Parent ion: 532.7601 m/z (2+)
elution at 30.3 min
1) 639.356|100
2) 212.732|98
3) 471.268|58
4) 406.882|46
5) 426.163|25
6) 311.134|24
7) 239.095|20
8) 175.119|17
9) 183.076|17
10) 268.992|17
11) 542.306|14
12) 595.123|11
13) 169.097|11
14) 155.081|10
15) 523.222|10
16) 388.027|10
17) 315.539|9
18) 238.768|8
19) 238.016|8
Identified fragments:
175.12	y1
471.27	y4
542.31	y5
639.36	y6
183.08	b2
311.13	b3
426.16	b4
523.22	b5
155.08	a2
169.10	PA internal
Likeliest peptide: [-17.0265]-QAQDPAPAQR
Reliability: 99%
PTMs: cyclisation to pyroglutamate on the N-terminus; Explained intensity: 56%; Bond coverage: 6 of 9; From protein: PWI domain-containing protein (CHLRE_16g678050v5, A0A2K3CV89); Position in protein: 390-399; Taxon: Chlamydomonas reinhardtii; Order not fixed by the main ion series: Q1-A2, P7-Q9

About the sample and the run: This one is from Chlamydomonas reinhardtii. Digest: trypsin. MS used: Q Exactive HF.